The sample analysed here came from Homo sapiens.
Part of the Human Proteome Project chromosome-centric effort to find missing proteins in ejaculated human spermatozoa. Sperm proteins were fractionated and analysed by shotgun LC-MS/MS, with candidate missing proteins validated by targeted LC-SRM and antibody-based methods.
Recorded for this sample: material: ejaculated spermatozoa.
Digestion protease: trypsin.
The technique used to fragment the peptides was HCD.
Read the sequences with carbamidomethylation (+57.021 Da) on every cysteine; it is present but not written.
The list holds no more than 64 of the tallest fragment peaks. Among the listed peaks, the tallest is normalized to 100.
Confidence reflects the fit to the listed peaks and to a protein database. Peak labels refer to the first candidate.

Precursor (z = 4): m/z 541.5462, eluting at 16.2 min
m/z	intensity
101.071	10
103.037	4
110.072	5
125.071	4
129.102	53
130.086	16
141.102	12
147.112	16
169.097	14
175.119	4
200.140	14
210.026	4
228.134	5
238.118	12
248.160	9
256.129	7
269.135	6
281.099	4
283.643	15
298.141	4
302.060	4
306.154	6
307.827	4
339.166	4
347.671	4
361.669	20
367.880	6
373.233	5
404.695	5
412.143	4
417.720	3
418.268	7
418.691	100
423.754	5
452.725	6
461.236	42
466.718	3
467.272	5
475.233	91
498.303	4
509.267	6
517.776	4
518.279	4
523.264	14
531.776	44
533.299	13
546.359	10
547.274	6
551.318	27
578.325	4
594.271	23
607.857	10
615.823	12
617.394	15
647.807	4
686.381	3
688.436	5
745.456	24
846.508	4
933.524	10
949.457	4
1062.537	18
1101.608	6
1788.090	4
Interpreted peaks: y(1) +K (147.112); y(2) +T (248.160); y(4) +AV (418.268); y(5) +K (546.359); y(6) +A (617.394); y(7) +A (688.436); y(8) +G (745.456); y(8)++ (373.233); y(9) +T (846.508); y(9)++ (423.754); y(10) +S (933.524); y(10)++ (467.272); y(12)++ +PA (551.318); y(12)+++ (367.880); y(13)++ +I (607.857); b(6) (594.271); b(7)++ +Q (361.669); b(8)++ +N (418.691); b(9) +I (949.457); b(9)++ (475.233); b(10) +I (1062.537); b(10)++ (531.776); b(12)++ +PA (615.823); y(1)-H2O (129.102); y(1)-NH3 (130.086); b(9)-NH3++ (466.718); b(10)-NH3++ (523.264); internal PA-CO (141.102); internal PA (169.097); internal AK (200.140); internal NI (228.134); internal PAS-H2O (238.118); internal PAS (256.129); immonium Q (101.071); immonium H (110.072)
Matches: {"DGRGAHQNIIPASTGAAKAVTK": 0.99}
Modifications: none
Theoretical neutral mass: 2162.1556 Da
Mass error: +0.0 ppm
Share of listed intensity explained: 78%
Protein match: Glyceraldehyde-3-phosphate dehydrogenase, testis-specific (GAPDHS, O14556)
Protein's organism: Homo sapiens
Measured neutral mass: 2162.156 Da
Residues the ladder does not order: D1-H6, P11-A12, A19-V20